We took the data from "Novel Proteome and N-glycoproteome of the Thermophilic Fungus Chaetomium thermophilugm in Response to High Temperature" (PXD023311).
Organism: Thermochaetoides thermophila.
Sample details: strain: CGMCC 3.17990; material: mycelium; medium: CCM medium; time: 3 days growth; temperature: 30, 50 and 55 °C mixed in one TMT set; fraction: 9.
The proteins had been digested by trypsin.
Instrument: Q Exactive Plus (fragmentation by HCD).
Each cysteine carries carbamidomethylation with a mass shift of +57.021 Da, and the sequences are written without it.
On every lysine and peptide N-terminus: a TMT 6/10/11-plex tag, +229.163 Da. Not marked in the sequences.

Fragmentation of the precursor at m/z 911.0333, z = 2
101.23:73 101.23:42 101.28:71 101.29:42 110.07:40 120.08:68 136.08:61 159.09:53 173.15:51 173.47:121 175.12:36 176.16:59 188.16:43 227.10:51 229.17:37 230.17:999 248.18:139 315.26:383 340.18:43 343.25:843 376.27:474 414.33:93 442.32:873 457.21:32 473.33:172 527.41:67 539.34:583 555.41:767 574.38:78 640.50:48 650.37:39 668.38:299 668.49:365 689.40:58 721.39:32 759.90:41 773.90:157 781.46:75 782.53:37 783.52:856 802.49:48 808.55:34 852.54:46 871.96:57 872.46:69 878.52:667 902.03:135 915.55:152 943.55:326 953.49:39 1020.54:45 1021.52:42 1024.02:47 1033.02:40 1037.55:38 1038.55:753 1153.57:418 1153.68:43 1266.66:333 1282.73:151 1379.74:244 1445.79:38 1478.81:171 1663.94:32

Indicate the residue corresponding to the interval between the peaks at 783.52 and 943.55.
Between the peaks lies a gap of 160.03, matching cysteine (C) with carbamidomethylation, for which the residue mass is 160.03.

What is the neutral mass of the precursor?
That works out to 1820.052 Da: (m/z − 1.00728) × 2.

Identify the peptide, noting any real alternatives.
{"IVLLDCPLEYK": "99%"}

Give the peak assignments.
immonium Y = 136.08 | cleaved tag = 230.17 | a1 = 315.26 | PLE internal = 340.18 | b1 = 343.25 | y1 = 376.27 | a2 = 414.33 | b2 = 442.32 | a3 = 527.41 | y2 = 539.34 | b3 = 555.41 | a4 = 640.50 | y3-H2O = 650.37 | y3 = 668.38 | b4 = 668.49 | y4 = 781.46 | b5 = 783.52 | y5 = 878.52 | precursor-H2O 2+ = 902.03 | a6 = 915.55 | b6 = 943.55 | y6-H2O = 1020.54 | y6-NH3 = 1021.52 | y6 = 1038.55 | y7 = 1153.57 | b8 = 1153.68 | y8 = 1266.66 | b9 = 1282.73 | y9 = 1379.74 | b10 = 1445.79 | y10 = 1478.81

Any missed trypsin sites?
The peptide contains none.

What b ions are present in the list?
b1, b2, b3, b4, b5, b6, b8, b9 and b10.

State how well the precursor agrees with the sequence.
The deviation from the calculated m/z of 911.0334 is -0.2 ppm.